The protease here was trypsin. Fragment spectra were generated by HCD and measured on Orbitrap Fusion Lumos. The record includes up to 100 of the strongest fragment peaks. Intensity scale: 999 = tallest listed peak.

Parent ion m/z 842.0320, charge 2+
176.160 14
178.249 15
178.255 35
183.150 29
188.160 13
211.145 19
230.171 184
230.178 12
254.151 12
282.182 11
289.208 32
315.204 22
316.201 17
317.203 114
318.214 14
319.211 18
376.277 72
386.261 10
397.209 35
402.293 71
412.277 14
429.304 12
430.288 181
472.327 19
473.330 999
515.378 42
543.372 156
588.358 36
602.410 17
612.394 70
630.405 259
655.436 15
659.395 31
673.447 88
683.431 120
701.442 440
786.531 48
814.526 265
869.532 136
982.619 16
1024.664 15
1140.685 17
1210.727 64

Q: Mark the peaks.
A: 376.277 y1+ | 473.330 y2+ | 588.358 y3+ | 659.395 y4+ | 869.532 y6+ | 982.619 y7+ | 1140.685 y9+ | 317.203 b1+ | 430.288 b2+ | 543.372 b3+ | 630.405 b4+ | 701.442 b5+ | 814.526 b6+ | 1024.664 b8+ | 1210.727 b10+ | 412.277 b2-H2O+ | 612.394 b4-H2O+ | 683.431 b5-H2O+ | 289.208 a1+ | 402.293 a2+ | 515.378 a3+ | 602.410 a4+ | 673.447 a5+ | 786.531 a6+ | 183.150 int(IP-CO) | 211.145 int(IP) | 282.182 int(AIP) | 397.209 int(PIAD) | 230.171 tag ion

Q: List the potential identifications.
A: (tmt)-SLISAIPIADPK(tmt)
Estimated confidence: 99%

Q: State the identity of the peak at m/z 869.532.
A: m/z 869.532 represents y6+, namely the last 6 residues (PIADPK), charge 1+.

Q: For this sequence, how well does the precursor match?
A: The error is +6.6 ppm, given a calculated m/z of 842.0265.